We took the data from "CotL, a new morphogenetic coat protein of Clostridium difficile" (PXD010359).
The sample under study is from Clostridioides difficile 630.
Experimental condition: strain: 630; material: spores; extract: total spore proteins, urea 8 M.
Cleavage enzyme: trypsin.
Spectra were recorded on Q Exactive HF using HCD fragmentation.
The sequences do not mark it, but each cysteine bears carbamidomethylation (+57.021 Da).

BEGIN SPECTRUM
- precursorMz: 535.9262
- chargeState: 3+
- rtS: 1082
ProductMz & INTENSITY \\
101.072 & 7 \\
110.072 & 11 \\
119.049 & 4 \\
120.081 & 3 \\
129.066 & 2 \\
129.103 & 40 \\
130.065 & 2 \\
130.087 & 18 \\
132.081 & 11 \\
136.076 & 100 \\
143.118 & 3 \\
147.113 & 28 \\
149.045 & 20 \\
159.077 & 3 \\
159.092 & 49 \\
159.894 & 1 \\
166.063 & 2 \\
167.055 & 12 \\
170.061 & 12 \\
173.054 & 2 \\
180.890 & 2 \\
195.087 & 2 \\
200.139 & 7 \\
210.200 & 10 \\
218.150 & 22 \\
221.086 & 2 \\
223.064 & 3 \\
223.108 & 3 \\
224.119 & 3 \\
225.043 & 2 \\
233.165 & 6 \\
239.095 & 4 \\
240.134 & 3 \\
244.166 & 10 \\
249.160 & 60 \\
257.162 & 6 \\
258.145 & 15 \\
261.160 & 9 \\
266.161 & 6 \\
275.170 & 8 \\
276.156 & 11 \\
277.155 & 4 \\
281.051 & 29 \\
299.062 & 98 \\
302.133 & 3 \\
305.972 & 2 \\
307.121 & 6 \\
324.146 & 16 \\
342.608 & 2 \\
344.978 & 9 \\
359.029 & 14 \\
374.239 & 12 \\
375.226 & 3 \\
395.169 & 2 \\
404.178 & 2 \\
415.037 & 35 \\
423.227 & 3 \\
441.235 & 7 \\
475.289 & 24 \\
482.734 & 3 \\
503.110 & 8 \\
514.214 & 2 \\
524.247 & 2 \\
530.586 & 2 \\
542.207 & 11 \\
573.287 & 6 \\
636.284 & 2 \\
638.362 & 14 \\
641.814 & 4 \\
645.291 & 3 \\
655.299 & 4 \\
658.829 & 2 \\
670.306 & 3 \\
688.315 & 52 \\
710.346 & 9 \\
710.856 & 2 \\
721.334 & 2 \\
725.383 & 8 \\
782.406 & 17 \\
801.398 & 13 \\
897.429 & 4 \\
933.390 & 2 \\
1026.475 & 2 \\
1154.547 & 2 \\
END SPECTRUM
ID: WHKQEDGSYTGVAK, probability 0.99
Modifications: none
Chemical formula: C71H104N20O23
Precursor error: -1.0 ppm
Explained intensity: 41%
Organism: Clostridioides difficile
Residues whose order the peaks leave open: S8-Y9, G11-V12
What each peak is: 136.076 = imm(Y); 159.092 = imm(W); 129.103 = y1-H2O+; 147.113 = y1+; 475.289 = y5+; 218.150 = y2+; 130.087 = y1-NH3+; 782.406 = y8+; 324.146 = b2+; 258.145 = internal TGV; 374.239 = y4+; 110.072 = imm(H); 710.346 = y13++; 725.383 = y7+; 200.139 = y2-H2O+; 101.072 = imm(Q); 641.814 = y12++; 897.429 = y9+; 240.134 = internal TGV-H2O; 721.334 = b13-H2O++; 1154.547 = y11+; 404.178 = b6-NH3++; 636.284 = b11-H2O++; 1026.475 = y10+